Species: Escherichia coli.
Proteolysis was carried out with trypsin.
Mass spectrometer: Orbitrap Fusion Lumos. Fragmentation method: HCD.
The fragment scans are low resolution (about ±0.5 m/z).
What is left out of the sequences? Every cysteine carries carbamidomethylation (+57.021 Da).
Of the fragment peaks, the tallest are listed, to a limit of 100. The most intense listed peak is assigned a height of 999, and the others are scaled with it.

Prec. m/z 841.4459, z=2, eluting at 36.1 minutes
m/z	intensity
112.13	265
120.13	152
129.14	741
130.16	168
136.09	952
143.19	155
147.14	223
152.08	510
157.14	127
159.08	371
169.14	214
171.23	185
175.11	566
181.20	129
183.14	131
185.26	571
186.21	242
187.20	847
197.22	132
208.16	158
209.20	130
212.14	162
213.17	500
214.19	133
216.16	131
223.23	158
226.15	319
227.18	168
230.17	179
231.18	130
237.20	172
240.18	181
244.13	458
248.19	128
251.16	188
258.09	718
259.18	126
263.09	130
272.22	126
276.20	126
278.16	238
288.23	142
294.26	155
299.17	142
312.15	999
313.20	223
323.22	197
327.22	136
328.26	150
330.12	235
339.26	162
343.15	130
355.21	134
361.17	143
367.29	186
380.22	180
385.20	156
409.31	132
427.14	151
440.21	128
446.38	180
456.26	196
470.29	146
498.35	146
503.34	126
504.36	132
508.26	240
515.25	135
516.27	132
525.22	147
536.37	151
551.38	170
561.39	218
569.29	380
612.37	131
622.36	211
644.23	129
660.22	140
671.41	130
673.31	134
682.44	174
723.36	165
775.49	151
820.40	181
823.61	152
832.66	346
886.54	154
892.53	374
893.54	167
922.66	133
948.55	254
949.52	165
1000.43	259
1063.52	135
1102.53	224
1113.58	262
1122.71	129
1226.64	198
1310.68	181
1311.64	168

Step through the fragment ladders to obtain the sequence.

Precursor at m/z 841.4459 and 2+, hence neutral mass 1680.877 Da.

From a start of water plus a proton (19.018), the y ions read from the C-terminal end:
y1 147.14: +128.12 = K/Q
y2 278.16: +131.02 = M
y4 508.26: +230.10 = a gap that fits D + D, or E + T, or M + V (order open)
y5 622.36: +114.10 = N
y6 723.36: +101.00 = T
y7 886.54: +163.18 = Y
y8 1000.43: +113.89 = N
y9 1113.58: +113.15 = L/I
y10 1226.64: +113.06 = L/I
MH+ minus the last y ion: 455.24 = a stretch of undetermined residues

With a proton (1.007) as the starting point, the b ladder from the N-terminus reads:
b2 213.17: +212.16 = a gap that fits D + P, or L/I + V (order open)
b3 328.26: +115.09 = D
b4 456.26: +128.00 = K/Q
b5 569.29: +113.03 = L/I
b6 682.44: +113.15 = L/I

Partial sequence: {212.16}D(K/Q)LLNYTN{230.10}M(K/Q). Mass does not tell L from I, so L stands for either.

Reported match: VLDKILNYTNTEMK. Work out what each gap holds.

VL weighs 212.152, for the gap of 212.16.
TE weighs 230.090, for the gap of 230.10.
Total: 1680.876 Da calculated, 1680.877 Da from the precursor.

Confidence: very strong
What each peak is: 129.14 is y1-H2O | 136.09 is Imm-Y | 147.14 is y1 | 185.26 is a2 | 213.17 is b2 | 278.16 is y2 | 328.26 is b3 | 456.26 is b4 | 508.26 is y4 | 551.38 is b5-H2O | 569.29 is b5 | 622.36 is y5 | 682.44 is b6 | 723.36 is y6 | 832.66 is parent-H2O++ | 886.54 is y7 | 1000.43 is y8 | 1113.58 is y9 | 1226.64 is y10